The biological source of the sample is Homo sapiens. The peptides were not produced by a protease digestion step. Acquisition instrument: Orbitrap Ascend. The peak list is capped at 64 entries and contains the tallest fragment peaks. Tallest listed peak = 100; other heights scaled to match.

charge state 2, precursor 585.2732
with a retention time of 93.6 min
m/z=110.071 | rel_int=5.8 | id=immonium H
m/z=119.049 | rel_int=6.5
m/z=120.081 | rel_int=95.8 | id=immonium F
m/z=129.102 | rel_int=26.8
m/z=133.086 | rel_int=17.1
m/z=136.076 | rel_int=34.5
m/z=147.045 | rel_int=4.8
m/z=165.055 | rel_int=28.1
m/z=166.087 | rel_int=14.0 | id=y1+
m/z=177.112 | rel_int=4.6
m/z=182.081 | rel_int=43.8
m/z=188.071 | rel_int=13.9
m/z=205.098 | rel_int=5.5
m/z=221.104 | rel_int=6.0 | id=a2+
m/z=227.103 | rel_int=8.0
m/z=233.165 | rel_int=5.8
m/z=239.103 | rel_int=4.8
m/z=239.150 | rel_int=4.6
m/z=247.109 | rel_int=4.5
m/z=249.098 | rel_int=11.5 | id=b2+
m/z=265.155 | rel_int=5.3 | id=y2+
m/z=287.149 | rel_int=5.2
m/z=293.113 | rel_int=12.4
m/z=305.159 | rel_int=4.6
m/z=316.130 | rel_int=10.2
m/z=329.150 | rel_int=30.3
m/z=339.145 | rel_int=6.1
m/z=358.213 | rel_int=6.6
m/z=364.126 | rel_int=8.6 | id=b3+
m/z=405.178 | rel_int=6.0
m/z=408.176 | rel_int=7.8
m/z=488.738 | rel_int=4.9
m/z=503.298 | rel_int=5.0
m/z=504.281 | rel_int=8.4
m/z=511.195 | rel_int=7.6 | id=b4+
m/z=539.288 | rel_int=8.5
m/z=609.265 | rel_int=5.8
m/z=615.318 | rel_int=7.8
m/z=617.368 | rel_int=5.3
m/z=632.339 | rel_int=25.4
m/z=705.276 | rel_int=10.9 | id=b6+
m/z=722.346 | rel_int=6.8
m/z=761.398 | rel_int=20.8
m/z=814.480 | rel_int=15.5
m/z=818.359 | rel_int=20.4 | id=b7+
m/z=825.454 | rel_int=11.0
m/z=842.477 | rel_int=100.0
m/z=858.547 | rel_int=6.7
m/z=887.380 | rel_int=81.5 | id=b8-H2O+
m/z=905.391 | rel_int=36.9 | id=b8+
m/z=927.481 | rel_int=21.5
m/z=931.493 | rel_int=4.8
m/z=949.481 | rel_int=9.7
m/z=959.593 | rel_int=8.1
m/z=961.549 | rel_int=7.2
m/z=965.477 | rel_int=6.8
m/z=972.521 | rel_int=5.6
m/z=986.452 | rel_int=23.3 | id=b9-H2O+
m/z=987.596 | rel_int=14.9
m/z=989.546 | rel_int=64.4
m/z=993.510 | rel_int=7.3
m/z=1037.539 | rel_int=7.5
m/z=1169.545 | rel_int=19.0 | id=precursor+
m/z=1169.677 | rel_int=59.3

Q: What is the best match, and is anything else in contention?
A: (pyro)-QHDFGHLSVF
Confidence in the match: 0.99
Likely interfering peptide: KVFQEPLFY (2+, m/z 585.81): y1+ 182.081, y2+ 329.150, b4+ 503.298, y4+ 539.288, b5+ 632.339, b7+ 842.477, b8+ 989.546